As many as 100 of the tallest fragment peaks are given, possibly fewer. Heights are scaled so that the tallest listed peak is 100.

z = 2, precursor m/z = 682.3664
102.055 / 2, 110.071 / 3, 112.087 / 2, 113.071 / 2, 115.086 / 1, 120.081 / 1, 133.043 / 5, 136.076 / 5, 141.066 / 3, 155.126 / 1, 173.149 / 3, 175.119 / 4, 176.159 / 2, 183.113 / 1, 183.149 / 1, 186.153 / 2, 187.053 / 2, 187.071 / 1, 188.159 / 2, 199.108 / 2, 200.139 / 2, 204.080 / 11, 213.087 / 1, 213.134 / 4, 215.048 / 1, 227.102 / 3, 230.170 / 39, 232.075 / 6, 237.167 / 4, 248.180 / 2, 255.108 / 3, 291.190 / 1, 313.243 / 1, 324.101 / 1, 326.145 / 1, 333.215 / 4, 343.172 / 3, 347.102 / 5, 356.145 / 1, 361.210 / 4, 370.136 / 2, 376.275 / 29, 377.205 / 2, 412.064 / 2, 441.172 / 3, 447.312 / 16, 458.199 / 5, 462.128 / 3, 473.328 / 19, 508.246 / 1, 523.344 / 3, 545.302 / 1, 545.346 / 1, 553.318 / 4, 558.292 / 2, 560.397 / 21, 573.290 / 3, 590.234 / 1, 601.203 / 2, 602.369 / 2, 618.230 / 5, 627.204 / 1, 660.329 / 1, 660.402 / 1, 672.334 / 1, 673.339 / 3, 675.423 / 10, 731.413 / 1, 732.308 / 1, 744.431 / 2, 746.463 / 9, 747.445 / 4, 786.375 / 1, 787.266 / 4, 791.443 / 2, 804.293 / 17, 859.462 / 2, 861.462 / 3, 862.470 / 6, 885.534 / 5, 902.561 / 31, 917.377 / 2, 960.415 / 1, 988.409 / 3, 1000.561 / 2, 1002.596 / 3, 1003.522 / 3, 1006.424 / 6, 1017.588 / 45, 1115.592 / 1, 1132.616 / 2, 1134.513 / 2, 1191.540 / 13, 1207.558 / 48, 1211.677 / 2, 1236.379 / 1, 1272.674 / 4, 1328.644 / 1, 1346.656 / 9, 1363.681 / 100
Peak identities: {"376.275": "y1 +K[+229.1629]", "523.344": "y2 +F", "660.402": "y3 +H", "791.443": "y4 +M", "1003.522": "y6 +PD", "361.210": "b1 +[+229.1629]-M", "573.290": "b3 +PD", "333.215": "a1", "110.071": "Imm-H", "120.081": "Imm-F", "230.170": "cleaved tag"}
Interpretation: [+229.1629]-MPDMHFK[+229.1629] (prob. 90%)
PTMs: a TMT 6/10/11-plex tag on the N-terminus and a TMT 6/10/11-plex tag on K7; Chemical formula: C56[13C]8H100N12[15N]2O14S2; Monoisotopic mass: 1362.7194 Da; Precursor error: -0.8 ppm; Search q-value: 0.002; Protein match: Neuroblast differentiation-associated protein AHNAK (AHNAK, Q09666); Organism: Homo sapiens; Measured neutral mass: 1362.718 Da

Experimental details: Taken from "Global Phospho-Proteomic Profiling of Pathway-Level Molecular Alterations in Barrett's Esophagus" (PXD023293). Species sampled: Homo sapiens. Digestion of the proteins employed trypsin. Spectrometer: Q Exactive HF-X. Peaks come from MaxQuant's processed lists, in which most multiply charged fragments are given as 1+.